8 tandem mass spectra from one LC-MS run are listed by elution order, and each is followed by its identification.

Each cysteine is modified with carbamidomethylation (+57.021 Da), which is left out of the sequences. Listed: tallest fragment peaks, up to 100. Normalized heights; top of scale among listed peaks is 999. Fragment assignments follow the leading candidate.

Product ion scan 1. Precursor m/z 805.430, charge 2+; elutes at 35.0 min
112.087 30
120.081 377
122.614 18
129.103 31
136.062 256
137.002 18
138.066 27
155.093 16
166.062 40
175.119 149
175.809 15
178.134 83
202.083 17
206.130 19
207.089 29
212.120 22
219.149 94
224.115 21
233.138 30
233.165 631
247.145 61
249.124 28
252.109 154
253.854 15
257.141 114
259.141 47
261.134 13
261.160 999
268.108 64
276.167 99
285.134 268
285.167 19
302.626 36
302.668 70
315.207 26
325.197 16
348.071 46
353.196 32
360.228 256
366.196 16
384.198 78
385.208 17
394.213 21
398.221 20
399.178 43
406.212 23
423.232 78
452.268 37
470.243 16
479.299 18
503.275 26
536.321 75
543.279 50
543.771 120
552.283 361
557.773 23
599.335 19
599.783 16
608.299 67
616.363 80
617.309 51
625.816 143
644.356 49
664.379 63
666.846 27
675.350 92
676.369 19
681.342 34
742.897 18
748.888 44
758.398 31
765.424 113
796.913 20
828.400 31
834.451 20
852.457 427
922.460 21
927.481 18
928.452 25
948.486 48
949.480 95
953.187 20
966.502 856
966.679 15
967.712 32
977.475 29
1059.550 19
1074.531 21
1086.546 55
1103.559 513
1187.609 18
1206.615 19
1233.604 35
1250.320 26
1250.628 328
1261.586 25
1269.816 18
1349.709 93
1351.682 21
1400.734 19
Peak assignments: 175.12: y1 +R, 276.17: y2 +T, 423.23: y3 +F, 536.32: y4 +L, 664.38: y5 +Q, 765.42: y6 +T, 852.46: y7 +S, 966.50: y8 +N, 1103.56: y9 +H, 552.28: y9++, 1250.63: y10 +F, 625.82: y10++, 675.35: y11++ +V, 748.89: y12++ +F, 261.16: b2 +LF, 360.23: b3 +V, 644.36: b5 +FH, 758.40: b6 +N, 1074.53: b9 +STQ, 259.14: y2-NH3, 406.21: y3-NH3, 834.45: y7-H2O, 948.49: y8-H2O, 949.48: y8-NH3, 543.28: y9-H2O++, 543.77: y9-NH3++, 1233.60: y10-NH3, 617.31: y10-NH3++, 828.40: b7-NH3, 233.17: a2, 616.36: a5, 796.91: prec-NH3++, 202.08: NS internal, 219.15: FV-CO internal, 224.12: HN-CO internal, 247.15: FV internal, 249.12: FT internal, 252.11: HN internal, 257.14: FH-CO internal, 285.13: FH internal, 394.21: FVF internal, 399.18: FHN internal, 112.09: immonium R-NH3, 120.08: immonium F
Best match: LFVFHNSTQLFTR [99%]
Share of listed intensity explained: 79%
Bond coverage: 12 of 12

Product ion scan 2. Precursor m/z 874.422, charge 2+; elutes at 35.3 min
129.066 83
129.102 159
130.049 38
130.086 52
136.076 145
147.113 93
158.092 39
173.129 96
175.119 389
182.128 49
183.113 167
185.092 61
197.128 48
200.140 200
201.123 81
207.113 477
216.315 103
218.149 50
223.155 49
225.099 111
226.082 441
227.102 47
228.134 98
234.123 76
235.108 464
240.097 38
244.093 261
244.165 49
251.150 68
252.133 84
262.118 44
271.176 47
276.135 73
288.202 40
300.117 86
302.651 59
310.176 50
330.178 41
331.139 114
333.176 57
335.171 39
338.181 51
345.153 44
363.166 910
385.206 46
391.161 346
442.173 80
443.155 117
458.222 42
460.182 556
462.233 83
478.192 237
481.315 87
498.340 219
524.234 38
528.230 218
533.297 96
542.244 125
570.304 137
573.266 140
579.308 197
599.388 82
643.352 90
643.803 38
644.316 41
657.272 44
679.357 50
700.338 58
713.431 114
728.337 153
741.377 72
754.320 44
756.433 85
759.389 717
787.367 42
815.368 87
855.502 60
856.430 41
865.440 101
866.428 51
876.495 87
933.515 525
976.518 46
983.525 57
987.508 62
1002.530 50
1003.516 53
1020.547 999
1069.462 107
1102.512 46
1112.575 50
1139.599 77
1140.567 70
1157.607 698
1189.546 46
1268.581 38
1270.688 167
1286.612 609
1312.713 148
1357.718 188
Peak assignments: 147.11: y1 +K, 218.15: y2 +A, 333.18: y3 +D, 533.30: y5 +SL, 759.39: y7 +PE, 987.51: y9 +ID, 1102.51: y10 +D, 1189.55: y11 +S, 1286.61: y12 +P, 643.80: y12++, 235.11: b2 +SF, 363.17: b3 +Q, 462.23: b4 +V, 129.10: y1-H2O, 130.09: y1-NH3, 200.14: y2-H2O, 201.12: y2-NH3, 644.32: y6-H2O, 741.38: y7-H2O, 1268.58: y12-H2O, 345.15: b3-H2O, 856.43: b8-H2O, 207.11: a2, 335.17: a3, 300.12: PSD internal, 528.23: PSDID internal, 542.24: PESLD internal
Best match: SFQVPSDIDPESLDAK [99%]
Share of listed intensity explained: 34%
Bond coverage: 11 of 15

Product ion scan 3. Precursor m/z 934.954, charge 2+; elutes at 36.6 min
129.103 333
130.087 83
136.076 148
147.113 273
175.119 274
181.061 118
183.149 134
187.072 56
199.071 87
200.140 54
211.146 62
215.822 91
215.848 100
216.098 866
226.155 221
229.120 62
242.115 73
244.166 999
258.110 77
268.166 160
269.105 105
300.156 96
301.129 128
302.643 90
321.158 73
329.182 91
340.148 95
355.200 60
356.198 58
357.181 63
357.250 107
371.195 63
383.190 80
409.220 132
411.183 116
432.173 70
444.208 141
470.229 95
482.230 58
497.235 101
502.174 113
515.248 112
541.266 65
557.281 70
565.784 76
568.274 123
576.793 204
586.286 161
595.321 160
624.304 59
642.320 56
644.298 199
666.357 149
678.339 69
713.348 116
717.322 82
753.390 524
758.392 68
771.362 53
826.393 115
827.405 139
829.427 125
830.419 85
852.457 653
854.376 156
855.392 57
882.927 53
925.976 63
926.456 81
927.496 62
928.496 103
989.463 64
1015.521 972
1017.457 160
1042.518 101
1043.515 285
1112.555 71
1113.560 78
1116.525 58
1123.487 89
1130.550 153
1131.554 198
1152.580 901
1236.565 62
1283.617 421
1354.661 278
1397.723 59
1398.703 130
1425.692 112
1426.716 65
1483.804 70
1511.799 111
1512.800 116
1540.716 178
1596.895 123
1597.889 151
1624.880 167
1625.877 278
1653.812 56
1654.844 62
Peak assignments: 175.12: y1 +R, 409.22: y3 +AY, 595.32: y5 +SV, 666.36: y6 +A, 753.39: y7 +S, 852.46: y8 +V, 1015.52: y9 +Y, 1152.58: y10 +H, 576.79: y10++, 1283.62: y11 +M, 642.32: y11++, 1354.66: y12 +A, 1425.69: y13 +A, 713.35: y13++, 1540.72: y14 +D, 1653.81: y15 +L, 827.41: y15++, 216.10: b2 +SQ, 329.18: b3 +L, 444.21: b4 +D, 515.25: b5 +A, 586.29: b6 +A, 717.32: b7 +M, 854.38: b8 +H, 1017.46: b9 +Y, 1116.53: b10 +V, 321.16: y2-NH3, 882.93: y16-NH3++, 199.07: b2-NH3, 497.24: b5-H2O, 568.27: b6-H2O, 826.39: a8, 187.07: DA internal, 229.12: LD internal, 258.11: DAA internal, 269.11: MH internal, 300.16: LDA internal, 301.13: HY internal, 371.20: LDAA internal, 411.18: AAMH internal, 432.17: MHY internal, 136.08: immonium Y
Best match: SQLDAAMHYVSASVAYR [99%]
Share of listed intensity explained: 55%
Bond coverage: 13 of 16
Likely also present: RVSGEDIAVDSPIGLLPK (2+), giving 147.11: y1, 244.17: y2, 357.25: y3, 644.30: b6, 927.50: b9, 1042.52: b10

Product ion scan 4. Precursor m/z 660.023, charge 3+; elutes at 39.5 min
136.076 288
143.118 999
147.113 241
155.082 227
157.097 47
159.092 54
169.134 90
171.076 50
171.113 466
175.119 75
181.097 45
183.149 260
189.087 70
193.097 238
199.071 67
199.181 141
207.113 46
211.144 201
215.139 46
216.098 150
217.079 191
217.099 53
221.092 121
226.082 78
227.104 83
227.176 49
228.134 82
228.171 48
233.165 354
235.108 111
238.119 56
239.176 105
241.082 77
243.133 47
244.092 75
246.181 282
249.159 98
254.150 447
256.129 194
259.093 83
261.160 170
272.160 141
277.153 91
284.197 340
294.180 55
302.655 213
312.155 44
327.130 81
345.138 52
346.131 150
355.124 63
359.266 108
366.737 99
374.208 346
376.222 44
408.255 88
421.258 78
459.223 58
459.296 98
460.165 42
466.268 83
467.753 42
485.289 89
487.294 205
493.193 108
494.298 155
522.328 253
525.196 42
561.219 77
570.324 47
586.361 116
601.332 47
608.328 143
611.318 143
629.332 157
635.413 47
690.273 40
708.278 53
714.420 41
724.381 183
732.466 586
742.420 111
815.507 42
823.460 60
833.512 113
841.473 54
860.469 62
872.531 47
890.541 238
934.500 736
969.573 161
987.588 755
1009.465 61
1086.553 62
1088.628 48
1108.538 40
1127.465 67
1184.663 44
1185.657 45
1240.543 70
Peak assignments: 147.11: y1 +K, 246.18: y2 +V, 359.27: y3 +I, 522.33: y4 +Y, 635.41: y5 +I, 732.47: y6 +P, 366.74: y6++, 833.51: y7 +T, 890.54: y8 +G, 987.59: y9 +P, 494.30: y9++, 1088.63: y10 +T, 171.11: b2 +GI, 284.20: b3 +I, 228.17: y2-H2O, 815.51: y7-H2O, 408.26: y7-H2O++, 872.53: y8-H2O, 969.57: y9-H2O, 485.29: y9-H2O++, 1184.66: y11-H2O, 1185.66: y11-NH3, 629.33: b6-H2O, 143.12: a2, 238.12: TPG-H2O internal, 256.13: TPG internal, 327.13: ENT-H2O internal, 345.14: ENT internal, 374.21: PIY internal, 376.22: YIV internal, 460.17: SEEN internal, 466.27: PGTPI internal, 487.29: PIYI internal, 493.19: FSEE internal, 586.36: PIYIV internal, 136.08: immonium Y
Best match: GIIFSEENTPGTPIYIVK [99%]
Share of listed intensity explained: 50%
Bond coverage: 12 of 17

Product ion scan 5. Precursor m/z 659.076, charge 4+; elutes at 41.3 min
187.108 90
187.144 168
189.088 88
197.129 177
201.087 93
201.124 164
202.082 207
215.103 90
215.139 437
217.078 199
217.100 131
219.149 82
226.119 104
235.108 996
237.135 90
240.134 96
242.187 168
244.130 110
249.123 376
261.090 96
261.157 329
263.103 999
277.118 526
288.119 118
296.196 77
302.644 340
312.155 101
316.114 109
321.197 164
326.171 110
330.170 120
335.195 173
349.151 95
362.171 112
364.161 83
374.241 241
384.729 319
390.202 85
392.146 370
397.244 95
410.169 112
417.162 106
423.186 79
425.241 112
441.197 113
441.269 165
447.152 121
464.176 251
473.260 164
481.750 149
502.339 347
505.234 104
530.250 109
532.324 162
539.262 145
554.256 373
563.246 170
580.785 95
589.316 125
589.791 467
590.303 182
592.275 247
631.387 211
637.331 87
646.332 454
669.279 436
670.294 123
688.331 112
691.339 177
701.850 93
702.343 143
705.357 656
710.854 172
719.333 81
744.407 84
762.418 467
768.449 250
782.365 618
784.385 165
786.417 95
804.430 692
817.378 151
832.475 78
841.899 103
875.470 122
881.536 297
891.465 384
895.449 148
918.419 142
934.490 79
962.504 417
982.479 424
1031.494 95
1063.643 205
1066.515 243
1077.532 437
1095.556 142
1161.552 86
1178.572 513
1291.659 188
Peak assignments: 261.16: y2 +NK, 374.24: y3 +L, 502.34: y4 +K, 631.39: y5 +E, 762.42: y6 +M, 891.47: y7 +E, 962.50: y8 +A, 481.75: y8++, 1077.53: y9 +D, 539.26: y9++, 1178.57: y10 +T, 589.79: y10++, 1291.66: y11 +L, 646.33: y11++, 710.85: y12++ +E, 784.39: y13++ +F, 841.90: y14++ +D, 242.19: b2 +IK, 705.36: b6, 804.43: b7 +V, 1066.52: b9 +FD, 244.13: y2-NH3, 744.41: y6-H2O, 1161.55: y10-NH3, 580.79: y10-H2O++, 637.33: y11-H2O++, 701.85: y12-H2O++, 702.34: y12-NH3++, 688.33: b6-NH3, 786.42: b7-H2O, 288.12: TDA internal, 316.11: DAE internal, 349.15: SNF internal, 362.17: FDV internal, 390.20: FEL internal, 392.15: DFE internal, 410.17: FDF internal, 417.16: TDAE internal, 447.15: DAEM internal, 464.18: SNFD internal, 505.23: DFEL internal
Best match: IKSNFDVFDFELTDAEMEKLNK [99%]
Share of listed intensity explained: 43%
Bond coverage: 16 of 21
Likely also present: VHVHPVVLLSIIDSYER (3+), giving 237.14: b2, 473.26: b4, 554.26: y4, 768.45: b7, 782.37: y6, 881.54: b8, 895.45: y7, 982.48: y8

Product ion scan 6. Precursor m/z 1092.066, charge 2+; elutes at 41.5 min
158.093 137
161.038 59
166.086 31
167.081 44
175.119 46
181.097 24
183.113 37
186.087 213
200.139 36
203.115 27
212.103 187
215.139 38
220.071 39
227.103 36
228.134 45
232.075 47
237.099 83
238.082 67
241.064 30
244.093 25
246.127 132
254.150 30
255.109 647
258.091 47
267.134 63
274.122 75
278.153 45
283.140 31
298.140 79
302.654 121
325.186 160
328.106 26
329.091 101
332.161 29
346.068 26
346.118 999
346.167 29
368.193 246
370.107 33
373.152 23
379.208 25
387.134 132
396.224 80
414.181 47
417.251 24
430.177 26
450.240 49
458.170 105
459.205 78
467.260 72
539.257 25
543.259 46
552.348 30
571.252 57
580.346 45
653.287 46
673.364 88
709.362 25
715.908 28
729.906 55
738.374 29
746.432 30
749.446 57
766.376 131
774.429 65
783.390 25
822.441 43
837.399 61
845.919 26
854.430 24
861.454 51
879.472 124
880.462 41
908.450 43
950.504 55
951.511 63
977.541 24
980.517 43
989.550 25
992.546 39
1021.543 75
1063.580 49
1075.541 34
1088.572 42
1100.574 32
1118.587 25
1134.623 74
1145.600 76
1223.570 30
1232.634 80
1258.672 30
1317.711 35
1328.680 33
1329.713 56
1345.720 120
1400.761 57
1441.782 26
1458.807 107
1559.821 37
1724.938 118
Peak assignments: 166.09: y1 +F, 267.13: y2 +T, 951.51: y8, 1088.57: y9 +H, 1145.60: y10 +G, 1258.67: y11 +L, 1329.71: y12 +A, 1400.76: y13 +A, 1724.94: y16 +PNL, 186.09: b2 +NA, 346.12: b3 +C, 459.21: b4 +L, 783.39: b7 +PNL, 854.43: b8 +A, 1232.63: b12, 845.92: b16++, 328.11: b3-H2O, 329.09: b3-NH3, 837.40: b8-NH3, 950.50: b18-NH3++, 158.09: a2, 325.19: LPN internal, 379.21: ALGH internal, 396.22: PNLA internal, 467.26: PNLAA internal, 580.35: PNLAAL internal
Best match: NACLPNLAALGHSKENILTF [99%]
Share of listed intensity explained: 37%
Bond coverage: 12 of 19

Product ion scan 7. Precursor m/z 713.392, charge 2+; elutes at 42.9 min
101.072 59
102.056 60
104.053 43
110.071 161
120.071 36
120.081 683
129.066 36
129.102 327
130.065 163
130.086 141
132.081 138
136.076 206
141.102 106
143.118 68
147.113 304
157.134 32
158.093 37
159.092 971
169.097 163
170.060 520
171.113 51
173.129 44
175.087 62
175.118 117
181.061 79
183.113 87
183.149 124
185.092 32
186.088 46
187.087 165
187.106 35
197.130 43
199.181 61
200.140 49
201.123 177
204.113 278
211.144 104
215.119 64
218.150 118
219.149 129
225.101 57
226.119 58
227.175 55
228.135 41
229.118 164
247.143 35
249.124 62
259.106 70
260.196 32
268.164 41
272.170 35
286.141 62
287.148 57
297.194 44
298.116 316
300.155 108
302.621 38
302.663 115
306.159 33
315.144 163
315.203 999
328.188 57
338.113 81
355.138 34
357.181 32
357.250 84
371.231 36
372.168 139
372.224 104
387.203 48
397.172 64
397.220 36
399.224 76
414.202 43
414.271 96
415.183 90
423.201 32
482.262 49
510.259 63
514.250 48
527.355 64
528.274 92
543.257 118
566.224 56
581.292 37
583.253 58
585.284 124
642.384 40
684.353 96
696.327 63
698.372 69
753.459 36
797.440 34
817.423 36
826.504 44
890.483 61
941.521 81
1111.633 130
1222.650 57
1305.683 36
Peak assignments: 147.11: y1 +K, 218.15: y2 +A, 315.20: y3 +P, 414.27: y4 +V, 527.36: y5 +L, 642.38: y6 +D, 826.50: y8 +IA, 941.52: y9 +D, 1111.63: y11 +GI, 315.14: b2 +WQ, 372.17: b3 +G, 129.10: y1-H2O, 130.09: y1-NH3, 200.14: y2-H2O, 201.12: y2-NH3, 297.19: y3-H2O, 298.12: b2-NH3, 355.14: b3-NH3, 583.25: b5-NH3, 696.33: b6-NH3, 287.15: a2, 268.16: VPA internal, 286.14: GID internal, 300.16: DIA internal, 328.19: DLV internal, 399.22: GIDI internal, 415.18: DIAD internal, 101.07: immonium Q, 159.09: immonium W
Best match: WQGIDIADLVPAK [99%]
Share of listed intensity explained: 44%
Bond coverage: 10 of 12

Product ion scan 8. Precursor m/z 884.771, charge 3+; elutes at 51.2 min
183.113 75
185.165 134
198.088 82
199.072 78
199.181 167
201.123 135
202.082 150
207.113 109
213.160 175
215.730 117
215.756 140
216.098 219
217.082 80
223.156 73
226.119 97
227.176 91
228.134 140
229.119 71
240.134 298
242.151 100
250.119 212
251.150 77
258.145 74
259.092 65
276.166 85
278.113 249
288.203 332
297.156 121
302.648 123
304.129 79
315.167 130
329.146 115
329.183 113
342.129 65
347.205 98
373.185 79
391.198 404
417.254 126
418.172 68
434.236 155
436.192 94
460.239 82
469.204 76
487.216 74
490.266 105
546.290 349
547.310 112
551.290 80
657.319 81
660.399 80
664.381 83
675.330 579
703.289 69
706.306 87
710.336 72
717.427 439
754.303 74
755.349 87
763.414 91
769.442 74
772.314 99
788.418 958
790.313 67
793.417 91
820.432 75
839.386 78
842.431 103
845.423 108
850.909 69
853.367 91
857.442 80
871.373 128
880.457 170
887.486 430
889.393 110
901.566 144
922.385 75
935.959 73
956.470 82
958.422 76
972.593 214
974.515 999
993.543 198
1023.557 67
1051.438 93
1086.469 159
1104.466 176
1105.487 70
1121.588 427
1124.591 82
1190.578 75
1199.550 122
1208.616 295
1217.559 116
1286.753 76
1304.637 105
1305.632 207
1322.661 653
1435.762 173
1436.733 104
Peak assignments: 288.20: y2 +LR, 546.29: y4 +EE, 675.33: y5 +E, 788.42: y6 +L, 887.49: y7 +V, 974.52: y8 +S, 1121.59: y9 +F, 1208.62: y10 +S, 1322.66: y11 +N, 1435.76: y12 +I, 258.15: b3 +GTV, 315.17: b4 +G, 487.22: b6 +GD, 703.29: b8 +SE, 790.31: b9 +S, 889.39: b10 +V, 1104.47: b12 +SQ, 1217.56: b13 +L, 657.32: y5-H2O, 1304.64: y11-H2O, 1305.63: y11-NH3, 240.13: b3-H2O, 297.16: b4-H2O, 469.20: b6-H2O, 772.31: b9-H2O, 871.37: b10-H2O, 958.42: b11-H2O, 1086.47: b12-H2O, 1199.55: b13-H2O, 183.11: TV-H2O internal, 185.17: VL-CO internal, 198.09: SQ-H2O internal, 199.07: SE-H2O internal, 199.18: LI-CO internal, 201.12: TV internal, 202.08: NS internal, 213.16: VL internal, 216.10: SQ internal, 217.08: SE internal, 227.18: LI internal, 228.13: IN internal, 242.15: QL internal, 259.09: EE internal, 329.15: VGGD internal, 329.18: SQL internal
Best match: GTVGGDSESVSQLINSFSVLEEELR [99%]
Share of listed intensity explained: 60%
Bond coverage: 17 of 24

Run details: Derived from Echinococcus multilocularis. Conditions of this sample: material: metacestode vesicle tissue; method: nanoLC C18, Q Exactive, data-dependent label-free. Proteins were proteolysed with trypsin. Acquired with HCD fragmentation.